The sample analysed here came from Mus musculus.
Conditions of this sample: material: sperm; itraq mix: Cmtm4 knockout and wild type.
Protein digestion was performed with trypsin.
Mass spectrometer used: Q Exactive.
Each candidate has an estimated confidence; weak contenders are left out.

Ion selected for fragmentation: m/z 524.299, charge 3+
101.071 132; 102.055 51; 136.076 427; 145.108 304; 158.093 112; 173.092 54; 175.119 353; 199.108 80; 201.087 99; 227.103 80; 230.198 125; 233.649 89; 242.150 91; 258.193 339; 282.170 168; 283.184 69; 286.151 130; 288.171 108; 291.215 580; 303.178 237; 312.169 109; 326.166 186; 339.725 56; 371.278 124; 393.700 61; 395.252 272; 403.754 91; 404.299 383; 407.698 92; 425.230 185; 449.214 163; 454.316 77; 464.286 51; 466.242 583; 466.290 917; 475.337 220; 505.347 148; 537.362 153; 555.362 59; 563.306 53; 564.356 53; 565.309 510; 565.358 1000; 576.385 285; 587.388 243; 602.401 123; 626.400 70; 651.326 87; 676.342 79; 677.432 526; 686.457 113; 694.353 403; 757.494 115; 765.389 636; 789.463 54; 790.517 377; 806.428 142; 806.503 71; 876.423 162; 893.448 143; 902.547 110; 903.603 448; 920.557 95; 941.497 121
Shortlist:
#1 (+144.10)-HIAVLQAEVYGAR (99%)
Mods: an iTRAQ 4-plex tag on the N-terminus; Monoisotopic mass: 1569.8749 Da; Share of listed intensity explained: 56%; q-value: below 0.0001; Measured neutral mass: 1569.875 Da; Order taken from the database: G11-A12
Ions assigned: 175.12 y1 | 303.18 y3 | 466.24 y4 | 565.31 y5 | 694.35 y6 | 765.39 y7 | 893.45 y8 | 282.17 b1 | 395.25 b2 | 466.29 b3 | 233.65 b3^2 | 565.36 b4 | 283.18 b4^2 | 339.73 b5^2 | 806.50 b6 | 403.75 b6^2 | 158.09 y1-NH3 | 286.15 y3-NH3 | 449.21 y4-NH3 | 676.34 y6-H2O | 876.42 y8-NH3 | 537.36 a4 | 173.09 AE-CO internal | 201.09 AE internal | 242.15 LQ internal | 101.07 Q immonium | 102.06 E immonium | 136.08 Y immonium | 145.11 intact tag